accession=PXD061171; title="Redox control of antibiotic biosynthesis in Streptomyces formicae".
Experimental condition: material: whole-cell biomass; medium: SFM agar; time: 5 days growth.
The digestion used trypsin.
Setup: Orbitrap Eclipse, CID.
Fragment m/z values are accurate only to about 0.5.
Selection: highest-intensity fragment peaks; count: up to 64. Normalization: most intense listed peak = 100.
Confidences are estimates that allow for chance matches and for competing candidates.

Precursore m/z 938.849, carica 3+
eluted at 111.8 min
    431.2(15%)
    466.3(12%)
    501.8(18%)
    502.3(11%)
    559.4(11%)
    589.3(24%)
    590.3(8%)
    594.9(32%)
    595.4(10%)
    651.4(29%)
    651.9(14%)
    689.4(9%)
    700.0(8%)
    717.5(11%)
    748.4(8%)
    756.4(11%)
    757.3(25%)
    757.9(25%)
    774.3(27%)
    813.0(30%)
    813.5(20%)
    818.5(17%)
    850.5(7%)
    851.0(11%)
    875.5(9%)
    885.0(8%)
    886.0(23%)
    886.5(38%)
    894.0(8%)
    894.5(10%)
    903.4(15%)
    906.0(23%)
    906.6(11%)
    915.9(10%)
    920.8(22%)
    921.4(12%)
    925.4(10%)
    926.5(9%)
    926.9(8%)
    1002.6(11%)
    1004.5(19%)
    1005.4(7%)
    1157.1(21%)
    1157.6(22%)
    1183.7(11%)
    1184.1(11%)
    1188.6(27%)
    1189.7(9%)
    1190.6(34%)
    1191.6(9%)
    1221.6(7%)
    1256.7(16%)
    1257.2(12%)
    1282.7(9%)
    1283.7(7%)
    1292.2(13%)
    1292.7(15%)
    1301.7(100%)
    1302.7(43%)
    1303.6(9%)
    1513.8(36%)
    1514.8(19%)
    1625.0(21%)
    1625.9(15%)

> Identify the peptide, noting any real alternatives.
(+304.21)-TLAVELADALPLIWTEGQSAGAAGR
Estimated confidence: very strong

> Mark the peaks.
431.2 y5, 502.3 y6, 589.3 y7, 594.9 b9(2+), 689.4 b4, 700.0 y14-H2O(2+) or b11(2+), 717.5 y8, 756.4 y9-H2O or b12(2+), 757.3 y9-NH3 or y15(2+), 774.3 y9, 813.0 b13(2+), 818.5 b5, 903.4 y10, 906.0 b14(2+), 1002.6 b7, 1004.5 y11, 1005.4 y11+i, 1157.6 b19(2+), 1183.7 b20-H2O(2+), 1188.6 b9, 1189.7 b9+i, 1190.6 y12, 1191.6 y12+i, 1221.6 b21(2+), 1256.7 b22(2+), 1292.7 b23(2+), 1301.7 b10, 1302.7 b10+i, 1513.8 y15, 1514.8 y15+i, 1625.0 b13, 1625.9 b13+i